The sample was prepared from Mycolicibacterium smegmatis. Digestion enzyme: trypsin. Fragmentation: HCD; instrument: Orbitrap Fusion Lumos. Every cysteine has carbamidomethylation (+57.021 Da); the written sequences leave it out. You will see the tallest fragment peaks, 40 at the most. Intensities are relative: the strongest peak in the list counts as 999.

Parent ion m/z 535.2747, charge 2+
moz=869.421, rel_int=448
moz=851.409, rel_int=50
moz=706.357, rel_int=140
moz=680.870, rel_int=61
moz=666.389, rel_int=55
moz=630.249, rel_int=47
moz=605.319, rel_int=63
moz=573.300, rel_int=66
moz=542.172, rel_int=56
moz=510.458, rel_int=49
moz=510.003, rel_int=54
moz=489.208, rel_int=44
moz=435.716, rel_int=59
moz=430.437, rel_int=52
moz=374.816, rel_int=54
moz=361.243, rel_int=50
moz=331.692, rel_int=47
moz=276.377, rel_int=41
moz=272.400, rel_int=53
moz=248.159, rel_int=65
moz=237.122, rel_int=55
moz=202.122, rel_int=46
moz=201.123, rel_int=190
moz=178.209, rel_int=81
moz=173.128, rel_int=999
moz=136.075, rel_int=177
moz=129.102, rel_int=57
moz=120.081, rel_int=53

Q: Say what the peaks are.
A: {"129.102": "y1-H2O", "136.075": "immonium Y", "173.128": "a2", "201.123": "b2", "248.159": "y2", "361.243": "y3", "605.319": "y5", "706.357": "y6", "851.409": "y7-H2O", "869.421": "y7"}

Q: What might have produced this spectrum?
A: SIYTEDLTK
Reliability: confident, 99%

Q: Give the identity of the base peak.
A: For m/z 173.128, the assignment is a2: the first 2 residues (SI), charge 1+, minus CO.

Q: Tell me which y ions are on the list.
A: y2, y3, y5, y6 and y7.

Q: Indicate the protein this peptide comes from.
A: ABC transporter ATP-binding protein (MSMEG_3056, A0QWT4), residues 3 to 11; the same sequence is also encoded elsewhere (other genes: 1).